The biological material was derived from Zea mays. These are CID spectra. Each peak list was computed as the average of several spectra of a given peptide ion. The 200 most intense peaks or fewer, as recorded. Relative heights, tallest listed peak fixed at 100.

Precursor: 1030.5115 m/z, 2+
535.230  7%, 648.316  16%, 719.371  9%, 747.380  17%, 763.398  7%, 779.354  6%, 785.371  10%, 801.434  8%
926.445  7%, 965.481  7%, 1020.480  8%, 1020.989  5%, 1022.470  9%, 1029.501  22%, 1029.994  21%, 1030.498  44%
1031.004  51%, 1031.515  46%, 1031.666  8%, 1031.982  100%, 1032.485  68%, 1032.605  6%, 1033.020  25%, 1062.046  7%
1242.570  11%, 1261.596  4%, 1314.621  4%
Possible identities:
1. YEELLVAGGAMYVEVFNR [probable, 90%]
Modifications: none | Theoretical neutral mass: 2059.0085 Da
Peak identities: 763.398 -> y6 | 1242.570 -> y11 | 535.230 -> b4 | 648.316 -> b5 | 747.380 -> b6 | 1030.498 -> prec²⁺ | 1031.004 -> prec²⁺+i | 1031.515 -> prec²⁺+2i